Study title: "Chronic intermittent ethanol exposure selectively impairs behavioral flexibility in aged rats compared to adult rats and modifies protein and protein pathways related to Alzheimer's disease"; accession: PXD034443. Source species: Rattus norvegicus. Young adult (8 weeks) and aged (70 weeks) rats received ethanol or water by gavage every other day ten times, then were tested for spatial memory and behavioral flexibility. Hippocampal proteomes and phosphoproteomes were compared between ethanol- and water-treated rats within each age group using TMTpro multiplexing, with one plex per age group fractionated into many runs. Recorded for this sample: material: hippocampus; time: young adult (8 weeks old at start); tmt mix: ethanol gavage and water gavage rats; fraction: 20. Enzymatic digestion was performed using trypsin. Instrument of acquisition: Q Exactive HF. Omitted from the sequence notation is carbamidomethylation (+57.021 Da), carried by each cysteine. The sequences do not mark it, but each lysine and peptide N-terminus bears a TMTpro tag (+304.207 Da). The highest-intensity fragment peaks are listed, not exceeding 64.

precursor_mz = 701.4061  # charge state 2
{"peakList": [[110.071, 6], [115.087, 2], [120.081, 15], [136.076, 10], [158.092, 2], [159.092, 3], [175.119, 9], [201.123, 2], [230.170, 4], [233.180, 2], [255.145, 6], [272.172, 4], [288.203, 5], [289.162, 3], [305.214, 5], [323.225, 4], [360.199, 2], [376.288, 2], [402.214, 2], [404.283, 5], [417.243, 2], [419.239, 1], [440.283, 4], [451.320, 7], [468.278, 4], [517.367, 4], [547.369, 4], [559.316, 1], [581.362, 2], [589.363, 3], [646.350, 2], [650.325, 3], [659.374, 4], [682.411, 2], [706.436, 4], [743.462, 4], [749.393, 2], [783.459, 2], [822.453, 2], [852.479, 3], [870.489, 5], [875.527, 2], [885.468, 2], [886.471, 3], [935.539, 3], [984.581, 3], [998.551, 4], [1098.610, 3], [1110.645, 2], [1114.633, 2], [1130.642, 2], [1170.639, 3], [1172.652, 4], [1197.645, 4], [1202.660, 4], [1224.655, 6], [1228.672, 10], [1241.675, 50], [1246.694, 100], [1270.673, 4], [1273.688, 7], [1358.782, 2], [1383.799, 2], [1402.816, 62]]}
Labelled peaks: {"120.081": "Imm-F", "136.076": "Imm-Y", "175.119": "y1", "255.145": "y2-NH3", "870.489": "b5", "305.214": "whole tag", "468.278": "b1", "272.172": "y2", "440.283": "a1", "852.479": "b5-H2O", "581.362": "b2", "402.214": "y3-NH3", "158.092": "y1-NH3", "682.411": "b3", "1130.642": "b7", "783.459": "b4", "419.239": "y3"}
Peptide candidates:
1. YLTTSLFPR, 0.99
Chemical formula: C60[13C]7H105N13[15N]2O17
Explained intensity: 18%
Cleavages seen: 8 of 8
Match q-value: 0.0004
Precursor neutral mass: 1400.798 Da
Residues the ladder does not order: none